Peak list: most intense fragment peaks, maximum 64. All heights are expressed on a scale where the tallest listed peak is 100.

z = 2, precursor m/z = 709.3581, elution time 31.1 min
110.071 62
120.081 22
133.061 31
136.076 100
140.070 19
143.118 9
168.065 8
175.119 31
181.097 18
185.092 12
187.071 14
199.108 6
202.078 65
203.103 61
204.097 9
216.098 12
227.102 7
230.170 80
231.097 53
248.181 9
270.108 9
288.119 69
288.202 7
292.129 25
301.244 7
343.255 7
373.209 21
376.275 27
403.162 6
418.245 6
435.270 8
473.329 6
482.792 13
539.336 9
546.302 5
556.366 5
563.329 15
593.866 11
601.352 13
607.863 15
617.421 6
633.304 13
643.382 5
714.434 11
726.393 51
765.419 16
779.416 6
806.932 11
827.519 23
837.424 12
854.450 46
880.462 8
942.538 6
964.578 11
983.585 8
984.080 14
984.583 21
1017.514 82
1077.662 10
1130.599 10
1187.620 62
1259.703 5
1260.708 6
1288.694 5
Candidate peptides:
- TEGLYQYQFIR [more likely than not, 70%]
- TEGIYQYQFIR [less likely, 30%]
Mass alone cannot separate the I and L versions.
Measured neutral mass: 1416.702 Da
Identified fragments for the first candidate: imm(F) (120.081); imm(Y) (136.076); y1 (175.119); int(EG) (187.071); a2 (203.103); b2 (231.097); b3-H2O (270.108); b3 (288.119); y2 (288.202); int(YQ) (292.129); y3-NH3 (418.245); y3 (435.270); y4-NH3 (546.302); y4 (563.329); y5 (726.393); y6-NH3 (837.424); y6 (854.450); y7 (1017.514); y8 (1130.599); y9 (1187.620)

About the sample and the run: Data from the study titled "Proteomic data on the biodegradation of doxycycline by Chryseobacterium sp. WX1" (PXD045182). The sample analysed here came from Chryseobacterium sp. P567. Experimental condition: strain: WX1; material: cells; time: 24 h; medium: doxycycline degradation medium. The protein sample was treated with trypsin for digestion. The measurements used Orbitrap Exploris 480 as the mass spectrometer and HCD for fragmentation.